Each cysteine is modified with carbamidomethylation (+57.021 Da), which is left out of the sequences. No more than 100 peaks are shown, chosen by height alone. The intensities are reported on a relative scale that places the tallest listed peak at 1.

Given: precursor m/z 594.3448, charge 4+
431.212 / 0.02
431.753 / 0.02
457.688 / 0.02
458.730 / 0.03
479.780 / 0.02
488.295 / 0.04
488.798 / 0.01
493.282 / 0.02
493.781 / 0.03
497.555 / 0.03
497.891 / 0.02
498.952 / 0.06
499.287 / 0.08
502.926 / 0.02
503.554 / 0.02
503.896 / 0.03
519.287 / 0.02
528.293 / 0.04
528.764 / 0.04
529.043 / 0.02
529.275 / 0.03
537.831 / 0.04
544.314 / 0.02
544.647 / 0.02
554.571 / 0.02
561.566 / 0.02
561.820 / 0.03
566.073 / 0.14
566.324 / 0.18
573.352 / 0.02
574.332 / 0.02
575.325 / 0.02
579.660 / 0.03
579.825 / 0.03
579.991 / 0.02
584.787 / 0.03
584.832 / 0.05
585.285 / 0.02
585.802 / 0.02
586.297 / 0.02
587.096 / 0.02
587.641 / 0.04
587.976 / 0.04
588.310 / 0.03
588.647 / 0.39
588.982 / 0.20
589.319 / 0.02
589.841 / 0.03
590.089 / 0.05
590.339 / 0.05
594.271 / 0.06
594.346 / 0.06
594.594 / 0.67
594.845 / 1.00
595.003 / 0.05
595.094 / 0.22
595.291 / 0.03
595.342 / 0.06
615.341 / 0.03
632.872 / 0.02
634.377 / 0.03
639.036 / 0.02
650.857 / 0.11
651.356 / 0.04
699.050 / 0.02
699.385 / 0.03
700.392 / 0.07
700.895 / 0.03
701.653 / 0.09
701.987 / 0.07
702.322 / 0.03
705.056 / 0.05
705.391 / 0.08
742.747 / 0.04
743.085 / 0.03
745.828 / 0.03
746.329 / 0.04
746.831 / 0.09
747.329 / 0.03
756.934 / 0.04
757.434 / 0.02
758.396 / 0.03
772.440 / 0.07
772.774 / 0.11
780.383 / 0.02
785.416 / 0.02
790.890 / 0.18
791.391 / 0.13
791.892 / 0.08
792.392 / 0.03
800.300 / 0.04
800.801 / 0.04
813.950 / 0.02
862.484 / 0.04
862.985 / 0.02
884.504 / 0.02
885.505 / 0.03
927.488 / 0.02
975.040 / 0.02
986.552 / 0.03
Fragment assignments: 579.825 [y11++], 615.341 [y12++], 650.857 [y13++], 700.392 [y14++], 756.934 [y15++], 813.950 [y16++], 862.484 [y17++], 575.325 [y17+++], 975.040 [y20++], 431.753 [b8++], 488.295 [b9++], 537.831 [b10++], 573.352 [b11++], 544.314 [b17+++], 639.036 [b19+++], 499.287 [y9-NH3++], 634.377 [b6-NH3+], 479.780 [b9-NH3++], 589.841 [prec-H2O++++], 590.089 [prec-NH3++++], 594.346 [prec++++], 488.798 [b9++ isotope], 544.647 [b17+++ isotope], 590.339 [prec-NH3++++ isotope], 651.356 [y13++ isotope], 700.895 [y14++ isotope], 757.434 [y15++ isotope], 862.985 [y17++ isotope]
Candidates, best first: {"RRIPGAPNLVAASGGGRQRQSLL": "99%"}
Elemental formula: C100H176N38O29
Mass error: +1.5 ppm
Explained intensity: 16%
Cleavages seen: 10 of 22
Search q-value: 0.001
Precursor neutral mass: 2373.350 Da
Order not shown by the fragments: R1-I3, P4-A6, S13-R17, Q18-R19, Q20-L23

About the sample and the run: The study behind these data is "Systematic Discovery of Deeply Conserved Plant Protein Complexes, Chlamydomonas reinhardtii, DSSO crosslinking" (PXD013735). Source species: Chlamydomonas reinhardtii. Enzyme: chymotrypsin. MS/MS on Orbitrap Fusion Lumos, fragmentation by CID.